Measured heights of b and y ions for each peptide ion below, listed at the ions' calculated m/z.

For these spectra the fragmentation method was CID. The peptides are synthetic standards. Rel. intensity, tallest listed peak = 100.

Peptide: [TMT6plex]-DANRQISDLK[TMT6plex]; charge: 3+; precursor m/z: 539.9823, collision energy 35
343.693	22	b4(2+)
345.197	16	b1
346.213	2	y4(2+)
376.276	17	y1
407.722	8	b5(2+)
416.234	6	b2
464.264	5	b6(2+)
489.360	83	y2
507.780	3	b7(2+)
530.277	6	b3
544.835	1	y7(2+)
565.294	100	b8(2+)
601.856	1	y8(2+)
604.387	12	y3
621.836	3	b9(2+)
637.375	25	y9(2+)
686.378	5	b4
691.419	27	y4
804.503	7	y5
932.561	5	y6
1129.580	3	b8

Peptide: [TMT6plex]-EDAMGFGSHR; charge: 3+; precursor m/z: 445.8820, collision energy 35
156.593	3	y2(2+)
175.119	9	y1
200.109	3	y3(2+)
228.619	14	y4(2+)
302.154	32	y5(2+)
312.178	7	y2
330.664	67	y6(2+)
359.213	3	b1
396.185	17	y7(2+)
399.210	20	y3
431.703	24	y8(2+)
456.231	100	y4
474.240	18	b2
489.217	3	y9(2+)
545.277	93	b3
581.263	11	b9(2+)
603.300	29	y5
660.321	61	y6
676.317	40	b4
733.339	76	b5
791.362	1	y7
880.407	5	b6

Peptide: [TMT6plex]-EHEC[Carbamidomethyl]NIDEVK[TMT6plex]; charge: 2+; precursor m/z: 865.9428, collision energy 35
359.213	21	b1
376.276	37	y1
450.198	2	b5(2+)
475.344	30	y2
496.272	26	b2
506.740	2	b6(2+)
564.253	4	b7(2+)
604.387	95	y3
625.314	25	b3
628.774	4	b8(2+)
678.309	3	b9(2+)
686.840	26	y9(2+)
719.414	31	y4
785.345	9	b4
832.498	11	y5
899.388	20	b5
946.541	13	y6
1012.472	20	b6
1106.571	38	y7
1127.499	100	b7
1235.614	19	y8
1256.542	30	b8
1355.610	27	b9
1372.673	24	y9

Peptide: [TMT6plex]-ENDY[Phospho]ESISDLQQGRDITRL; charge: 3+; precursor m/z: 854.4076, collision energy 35
359.213	7	b1
387.235	1	y6(2+)
389.251	8	y3
473.256	4	b2
479.775	3	y8(2+)
502.335	24	y4
543.804	26	y9(2+)
588.283	27	b3
600.346	100	y10(2+)
617.362	7	y5
657.860	5	y11(2+)
701.376	20	y12(2+)
757.918	5	y13(2+)
773.463	4	y6
801.434	32	y14(2+)
830.484	6	y7
831.312	20	b4
865.955	2	y15(2+)
958.543	3	y8
960.355	12	b5
972.931	5	b14(2+)
987.470	32	y16(2+)
1030.444	46	b15(2+)
1044.984	4	y17(2+)
1047.387	6	b6
1086.601	5	y9
1102.005	5	y18(2+)
1137.510	3	b17(2+)
1160.471	5	b7
1199.686	3	y10
1247.503	1	b8
1362.530	28	b9
1475.614	2	b10
1603.673	2	b11

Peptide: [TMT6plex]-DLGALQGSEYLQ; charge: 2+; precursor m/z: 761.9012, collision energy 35
260.160	21	y2
345.197	18	b1
423.224	21	y3
458.281	9	b2
515.303	6	b3
552.266	15	y4
586.340	30	b4
639.298	21	y5
696.320	64	y6
699.424	61	b5
824.378	39	y7
827.482	97	b6
884.504	15	b7
937.463	24	y8
971.536	24	b8
1008.500	3	y9
1065.521	9	y10
1100.578	82	b9
1178.605	18	y11
1263.642	91	b10
1376.726	100	b11

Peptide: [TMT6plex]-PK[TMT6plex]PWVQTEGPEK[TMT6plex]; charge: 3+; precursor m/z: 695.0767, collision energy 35
342.744	4	b2(2+)
376.276	7	y1
484.310	4	b4(2+)
509.274	4	y7(2+)
533.844	4	b5(2+)
597.874	26	b6(2+)
602.371	15	y3
648.397	19	b7(2+)
651.848	4	y9(2+)
659.393	100	y4
712.919	22	b8(2+)
741.429	11	b9(2+)
788.435	7	y5
889.483	7	y6
1017.541	4	y7